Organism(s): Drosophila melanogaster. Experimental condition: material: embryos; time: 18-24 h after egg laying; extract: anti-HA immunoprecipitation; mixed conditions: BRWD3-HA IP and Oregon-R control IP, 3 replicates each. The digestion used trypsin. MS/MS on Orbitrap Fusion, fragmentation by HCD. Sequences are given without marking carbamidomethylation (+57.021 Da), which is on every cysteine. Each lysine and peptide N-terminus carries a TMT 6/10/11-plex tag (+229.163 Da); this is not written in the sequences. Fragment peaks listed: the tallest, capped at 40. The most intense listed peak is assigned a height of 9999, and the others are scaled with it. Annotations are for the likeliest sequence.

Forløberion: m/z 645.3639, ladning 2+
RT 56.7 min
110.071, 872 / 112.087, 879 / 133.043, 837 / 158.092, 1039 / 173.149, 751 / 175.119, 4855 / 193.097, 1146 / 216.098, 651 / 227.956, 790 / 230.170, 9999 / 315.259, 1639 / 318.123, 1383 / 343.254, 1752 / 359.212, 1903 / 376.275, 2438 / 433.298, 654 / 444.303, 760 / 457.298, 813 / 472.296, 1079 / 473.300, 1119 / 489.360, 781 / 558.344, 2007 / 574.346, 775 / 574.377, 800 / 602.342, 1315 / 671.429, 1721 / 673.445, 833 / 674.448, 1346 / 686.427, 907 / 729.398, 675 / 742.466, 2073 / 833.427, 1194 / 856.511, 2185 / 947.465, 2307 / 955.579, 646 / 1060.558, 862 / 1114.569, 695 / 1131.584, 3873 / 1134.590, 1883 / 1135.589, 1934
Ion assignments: 112.087: Imm-R-NH3, 133.043: Imm-C(cam), 158.092: y1-NH3, 175.119: y1, 230.170: cleaved tag, 315.259: a1, 318.123: y2-NH3, 343.254: b1, 457.298: b2, 558.344: b3, 671.429: b4, 742.466: b5, 833.427: y7, 856.511: b6, 947.465: y8, 955.579: b7
Possible sequences:
1. LNTLANVCR: almost certain, 99%
Mass error: +0.6 ppm
Bonds covered: 8 of 8
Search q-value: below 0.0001
Protein match: 2-oxoglutarate dehydrogenase, mitochondrial (Ogdh1, A8JNU6)
Residues the ladder does not order: none